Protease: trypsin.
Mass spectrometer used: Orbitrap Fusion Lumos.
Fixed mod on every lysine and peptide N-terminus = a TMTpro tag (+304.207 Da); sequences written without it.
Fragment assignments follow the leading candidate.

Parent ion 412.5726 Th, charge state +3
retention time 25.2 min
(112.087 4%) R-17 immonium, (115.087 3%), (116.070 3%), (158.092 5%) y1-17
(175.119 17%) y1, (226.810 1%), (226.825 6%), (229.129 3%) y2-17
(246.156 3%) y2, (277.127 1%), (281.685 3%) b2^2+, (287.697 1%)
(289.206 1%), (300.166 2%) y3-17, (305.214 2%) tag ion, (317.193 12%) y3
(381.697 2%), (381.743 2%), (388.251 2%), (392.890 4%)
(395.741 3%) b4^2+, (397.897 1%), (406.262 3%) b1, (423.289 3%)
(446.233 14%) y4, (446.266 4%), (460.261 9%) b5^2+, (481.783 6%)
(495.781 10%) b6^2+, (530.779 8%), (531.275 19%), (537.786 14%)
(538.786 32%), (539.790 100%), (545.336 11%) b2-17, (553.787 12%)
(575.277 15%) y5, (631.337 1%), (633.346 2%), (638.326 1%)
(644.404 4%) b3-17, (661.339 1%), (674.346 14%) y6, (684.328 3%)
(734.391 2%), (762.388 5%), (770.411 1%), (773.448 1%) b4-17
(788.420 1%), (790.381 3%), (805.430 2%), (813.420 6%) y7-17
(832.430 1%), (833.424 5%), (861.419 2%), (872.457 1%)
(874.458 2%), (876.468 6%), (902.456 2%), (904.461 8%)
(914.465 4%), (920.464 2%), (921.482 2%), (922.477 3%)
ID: TRVEQ[Deamidated]AAR
Probability correct: 99%
Molecular formula: C45[13C]7H91N15[15N]2O17 | Calculated mass: 1234.6954 Da | Precursor error: +0.4 ppm | Bond coverage: 7 of 7 | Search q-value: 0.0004 | Order not fixed by the main ion series: none